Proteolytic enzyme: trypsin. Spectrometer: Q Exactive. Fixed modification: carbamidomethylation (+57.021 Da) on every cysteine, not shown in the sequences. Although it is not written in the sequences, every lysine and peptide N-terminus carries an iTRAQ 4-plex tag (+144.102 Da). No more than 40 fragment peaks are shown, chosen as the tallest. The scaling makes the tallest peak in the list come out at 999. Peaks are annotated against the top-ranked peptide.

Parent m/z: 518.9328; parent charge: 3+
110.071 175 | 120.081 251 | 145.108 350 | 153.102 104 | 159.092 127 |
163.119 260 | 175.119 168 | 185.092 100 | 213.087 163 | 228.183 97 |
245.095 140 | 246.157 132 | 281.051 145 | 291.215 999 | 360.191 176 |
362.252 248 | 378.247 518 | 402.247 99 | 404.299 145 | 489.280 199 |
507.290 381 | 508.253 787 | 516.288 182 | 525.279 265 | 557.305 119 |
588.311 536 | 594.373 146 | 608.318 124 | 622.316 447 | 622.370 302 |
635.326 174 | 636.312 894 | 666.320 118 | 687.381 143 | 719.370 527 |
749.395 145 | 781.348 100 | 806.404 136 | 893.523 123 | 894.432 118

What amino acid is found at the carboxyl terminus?
K (lysine).

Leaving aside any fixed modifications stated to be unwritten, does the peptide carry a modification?
Nope.

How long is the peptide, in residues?
The peptide has 11 residues.

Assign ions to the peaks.
291.215 [y1]; 636.312 [b4]; 508.253 [b3]; 719.370 [y5]; 378.247 [y2]; 622.316 [y4]; 507.290 [y3]; 145.108 [whole tag]; 120.081 [Imm-F]; 489.280 [y3-H2O]; 360.191 [y5++]; 213.087 [internal PD]; 749.395 [b5]; 806.404 [y6]; 246.157 [b1]; 608.318 [a4]; 185.092 [internal SP]

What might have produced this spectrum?
TFDQLSPDESK 0.99

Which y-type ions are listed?
y1, y2, y3, y4, y5 and y6.

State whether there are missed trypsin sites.
Count: 0.